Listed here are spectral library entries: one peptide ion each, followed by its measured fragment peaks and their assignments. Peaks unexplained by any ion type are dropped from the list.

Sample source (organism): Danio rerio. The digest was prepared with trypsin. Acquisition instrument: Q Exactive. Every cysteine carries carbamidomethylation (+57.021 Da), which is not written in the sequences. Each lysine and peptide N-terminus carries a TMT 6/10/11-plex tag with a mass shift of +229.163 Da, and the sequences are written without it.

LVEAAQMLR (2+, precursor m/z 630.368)
101.072 6 immonium Q
158.092 5 y1-NH3
175.119 14 y1
230.170 100 tag ion
315.260 11 a1
343.254 14 b1
442.324 6 b2
571.365 9 b3
642.402 13 b4
689.377 6 y6
713.441 9 b5
841.498 8 b6
917.488 5 y8
Chance of being right: 0.99

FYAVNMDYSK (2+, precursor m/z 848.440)
136.076 7 immonium Y
230.170 100 tag ion
349.243 12 a1
376.275 7 y1
377.238 43 b1
463.309 10 y2
512.308 11 a2
540.303 33 b2
611.340 44 b3
626.371 11 y3
710.409 10 b4
741.395 7 y4
824.451 21 b5
986.483 7 y6
1070.515 20 b7
Chance of being right: 0.99